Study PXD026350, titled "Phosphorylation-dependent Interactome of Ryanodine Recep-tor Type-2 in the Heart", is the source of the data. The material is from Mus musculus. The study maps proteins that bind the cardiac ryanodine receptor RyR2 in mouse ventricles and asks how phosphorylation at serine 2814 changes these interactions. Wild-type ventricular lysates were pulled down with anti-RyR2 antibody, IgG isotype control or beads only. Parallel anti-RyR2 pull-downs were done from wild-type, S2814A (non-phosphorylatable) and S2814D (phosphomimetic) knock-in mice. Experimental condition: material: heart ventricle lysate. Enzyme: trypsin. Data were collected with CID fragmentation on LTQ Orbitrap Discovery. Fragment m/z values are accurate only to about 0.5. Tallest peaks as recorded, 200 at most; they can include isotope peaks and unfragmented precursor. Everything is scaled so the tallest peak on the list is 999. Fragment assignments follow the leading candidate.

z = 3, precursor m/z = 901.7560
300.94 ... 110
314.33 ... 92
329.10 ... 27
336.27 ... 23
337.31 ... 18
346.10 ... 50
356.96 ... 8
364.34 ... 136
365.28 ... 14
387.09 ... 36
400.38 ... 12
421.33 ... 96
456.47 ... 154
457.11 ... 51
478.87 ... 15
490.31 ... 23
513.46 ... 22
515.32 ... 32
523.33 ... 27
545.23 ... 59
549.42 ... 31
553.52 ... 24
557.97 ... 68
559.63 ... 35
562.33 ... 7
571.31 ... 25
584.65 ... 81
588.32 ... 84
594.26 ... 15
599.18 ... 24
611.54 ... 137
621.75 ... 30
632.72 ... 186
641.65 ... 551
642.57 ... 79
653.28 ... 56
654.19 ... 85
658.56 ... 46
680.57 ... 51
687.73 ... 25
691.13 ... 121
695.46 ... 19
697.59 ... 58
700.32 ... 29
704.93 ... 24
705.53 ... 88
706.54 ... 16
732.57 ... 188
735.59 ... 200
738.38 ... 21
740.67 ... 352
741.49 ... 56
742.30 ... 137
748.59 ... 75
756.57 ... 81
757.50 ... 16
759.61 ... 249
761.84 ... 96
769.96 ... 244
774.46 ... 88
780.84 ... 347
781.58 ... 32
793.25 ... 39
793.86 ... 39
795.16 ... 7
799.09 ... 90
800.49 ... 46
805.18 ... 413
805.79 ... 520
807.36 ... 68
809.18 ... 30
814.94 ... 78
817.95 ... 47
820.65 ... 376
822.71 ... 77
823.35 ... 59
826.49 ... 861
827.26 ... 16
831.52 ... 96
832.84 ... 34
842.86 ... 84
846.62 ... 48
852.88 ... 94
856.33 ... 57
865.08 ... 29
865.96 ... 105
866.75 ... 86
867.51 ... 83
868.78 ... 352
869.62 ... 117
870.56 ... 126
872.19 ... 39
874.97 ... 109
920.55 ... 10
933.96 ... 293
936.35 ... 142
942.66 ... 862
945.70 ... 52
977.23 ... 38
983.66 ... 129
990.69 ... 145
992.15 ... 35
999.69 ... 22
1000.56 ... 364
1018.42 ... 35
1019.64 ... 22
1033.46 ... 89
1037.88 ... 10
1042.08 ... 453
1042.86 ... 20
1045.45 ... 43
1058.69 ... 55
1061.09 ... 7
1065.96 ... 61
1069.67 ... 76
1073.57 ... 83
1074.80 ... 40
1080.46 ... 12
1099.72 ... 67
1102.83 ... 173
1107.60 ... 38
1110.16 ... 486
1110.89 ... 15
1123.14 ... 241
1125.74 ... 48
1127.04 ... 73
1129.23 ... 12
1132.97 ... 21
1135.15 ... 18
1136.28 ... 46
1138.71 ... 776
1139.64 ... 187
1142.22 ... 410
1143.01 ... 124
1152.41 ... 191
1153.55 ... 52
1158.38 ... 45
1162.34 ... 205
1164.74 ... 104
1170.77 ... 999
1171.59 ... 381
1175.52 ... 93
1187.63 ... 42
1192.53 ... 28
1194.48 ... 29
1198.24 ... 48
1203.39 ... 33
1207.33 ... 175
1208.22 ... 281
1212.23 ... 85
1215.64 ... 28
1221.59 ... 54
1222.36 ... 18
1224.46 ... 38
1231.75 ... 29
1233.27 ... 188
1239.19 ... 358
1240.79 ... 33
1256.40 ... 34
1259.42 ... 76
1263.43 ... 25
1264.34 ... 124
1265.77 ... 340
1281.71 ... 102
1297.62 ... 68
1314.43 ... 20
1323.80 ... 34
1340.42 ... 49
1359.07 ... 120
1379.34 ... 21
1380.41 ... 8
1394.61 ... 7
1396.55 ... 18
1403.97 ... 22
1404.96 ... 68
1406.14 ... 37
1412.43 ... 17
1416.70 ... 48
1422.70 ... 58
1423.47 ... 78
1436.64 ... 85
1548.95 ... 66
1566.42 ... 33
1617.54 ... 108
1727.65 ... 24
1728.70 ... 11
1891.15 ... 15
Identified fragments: 588.32 is y4; 774.46 is y6; 456.47 is y7 2+; 1281.71 is y11; 641.65 is y11 2+; 691.13 is y12 2+; 942.66 is y16 2+; 1073.57 is y18 2+; 1142.22 is y19 2+; 761.84 is y19 3+; 1170.77 is y20 2+; 780.84 is y20 3+; 1239.19 is y21 2+; 826.49 is y21 3+; 364.34 is b3; 421.33 is b4; 705.53 is b6; 1422.70 is b12; 1058.69 is b19 2+; 1123.14 is b20 2+; 571.31 is y4-NH3; 732.57 is y13-H2O 2+; 336.27 is a3; 365.28 is b3 13C; 706.54 is b6 13C
Rank 1: LLHGHM[+15.9949]DEC[+57.0215]LTVPSGEHGEEQRR (secure)
Mods: oxidation on M6 and carbamidomethylation on C9
Stretches of unproven order: E8-T11, P13-E16, G18-E19, Q21-R23